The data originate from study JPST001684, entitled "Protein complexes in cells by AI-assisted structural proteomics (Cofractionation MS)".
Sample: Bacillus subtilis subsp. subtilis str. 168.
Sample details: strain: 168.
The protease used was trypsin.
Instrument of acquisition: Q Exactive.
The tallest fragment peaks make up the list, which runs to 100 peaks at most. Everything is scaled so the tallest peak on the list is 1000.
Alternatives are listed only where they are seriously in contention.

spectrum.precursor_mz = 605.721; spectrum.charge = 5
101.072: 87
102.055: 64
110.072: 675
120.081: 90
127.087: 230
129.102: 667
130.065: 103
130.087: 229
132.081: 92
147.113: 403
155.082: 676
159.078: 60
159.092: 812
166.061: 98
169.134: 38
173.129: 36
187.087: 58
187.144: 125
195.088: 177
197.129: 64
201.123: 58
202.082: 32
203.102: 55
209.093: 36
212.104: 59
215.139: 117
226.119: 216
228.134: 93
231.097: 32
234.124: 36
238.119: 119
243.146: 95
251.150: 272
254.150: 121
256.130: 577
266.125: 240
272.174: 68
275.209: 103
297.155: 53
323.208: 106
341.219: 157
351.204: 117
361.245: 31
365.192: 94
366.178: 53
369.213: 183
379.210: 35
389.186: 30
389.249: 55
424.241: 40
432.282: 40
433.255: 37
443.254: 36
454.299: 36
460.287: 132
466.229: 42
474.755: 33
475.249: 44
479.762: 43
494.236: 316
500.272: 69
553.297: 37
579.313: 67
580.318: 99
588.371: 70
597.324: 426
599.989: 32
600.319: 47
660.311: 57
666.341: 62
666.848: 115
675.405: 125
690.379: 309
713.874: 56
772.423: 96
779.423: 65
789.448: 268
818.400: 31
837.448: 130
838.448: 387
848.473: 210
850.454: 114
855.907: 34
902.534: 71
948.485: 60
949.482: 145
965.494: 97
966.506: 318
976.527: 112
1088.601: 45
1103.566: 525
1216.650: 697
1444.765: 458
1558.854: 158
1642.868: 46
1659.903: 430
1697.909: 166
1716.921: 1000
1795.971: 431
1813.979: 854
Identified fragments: imm(E) 102.06 | imm(H) 110.07 | y1-H2O 129.10 | y1-NH3 130.09 | y1 147.11 | imm(W) 159.09 | b2 195.09 | GVA internal 228.13 | PSA-H2O internal 238.12 | PSA internal 256.13 | b3 266.13 | y3 361.25 | b4 365.19 | b8-H2O(2+) 366.18 | y4 432.28 | y9-NH3(2+) 443.25 | b5 494.24 | y6 588.37 | b7-H2O 660.31 | y7 675.41 | y8-NH3 772.42 | y8 789.45 | b17(2+) 855.91 | y9 902.53 | b10 949.48
Top candidate: GHAVEPSASLVPHEDPSLLWINSGVATLK 0.99
Modifications: none | Chemical formula: C136H214N36O42 | Matched intensity: 32% | Bonds covered: 13 of 28 | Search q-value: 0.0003 | Protein: Alanine--tRNA ligase (alaS, O34526) | Location: 21-49 | Species: Bacillus subtilis | Measured neutral mass: 3023.569 Da